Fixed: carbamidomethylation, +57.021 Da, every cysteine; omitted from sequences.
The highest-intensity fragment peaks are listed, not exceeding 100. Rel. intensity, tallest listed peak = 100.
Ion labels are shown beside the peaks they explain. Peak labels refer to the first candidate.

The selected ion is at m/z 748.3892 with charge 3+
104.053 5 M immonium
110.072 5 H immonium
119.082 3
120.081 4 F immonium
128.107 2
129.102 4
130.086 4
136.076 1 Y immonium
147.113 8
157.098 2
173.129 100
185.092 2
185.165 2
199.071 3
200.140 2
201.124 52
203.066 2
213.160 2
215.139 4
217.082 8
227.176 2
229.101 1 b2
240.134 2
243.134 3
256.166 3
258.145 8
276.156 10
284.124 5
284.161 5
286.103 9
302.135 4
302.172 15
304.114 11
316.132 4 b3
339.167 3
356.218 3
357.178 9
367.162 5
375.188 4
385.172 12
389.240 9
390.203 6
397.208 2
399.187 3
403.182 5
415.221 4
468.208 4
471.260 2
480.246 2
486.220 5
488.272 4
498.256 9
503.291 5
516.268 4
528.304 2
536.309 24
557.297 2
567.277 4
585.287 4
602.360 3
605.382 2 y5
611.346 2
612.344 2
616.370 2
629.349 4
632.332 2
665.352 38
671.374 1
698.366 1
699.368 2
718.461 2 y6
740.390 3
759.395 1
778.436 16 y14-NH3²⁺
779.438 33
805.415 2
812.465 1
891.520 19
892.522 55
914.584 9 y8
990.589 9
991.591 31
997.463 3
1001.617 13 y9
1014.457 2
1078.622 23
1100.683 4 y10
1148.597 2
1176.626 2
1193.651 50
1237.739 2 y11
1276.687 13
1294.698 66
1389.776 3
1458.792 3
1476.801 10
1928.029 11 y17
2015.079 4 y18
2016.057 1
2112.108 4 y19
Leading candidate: MPSPEEYATHVSPVIVALFR
Match confidence: highly likely
PTMs: none | Formula: C103H159N25O29S | Calculated mass: 2242.1456 Da | Explained intensity: 10% | Bonds covered: 9 of 19 | Source protein: Protein kinase domain-containing protein (Tb10.70.6740, Q38CA8) | Neutral mass: 2242.146 Da

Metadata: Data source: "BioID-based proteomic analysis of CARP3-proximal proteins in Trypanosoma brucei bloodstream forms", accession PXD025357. Species of origin: Trypanosoma brucei. Conditions of this sample: material: cells; time: bloodstream form. Digestion of the proteins employed trypsin. The instrument used was Q Exactive. Peaks come from MaxQuant's processed lists, in which most multiply charged fragments are given as 1+.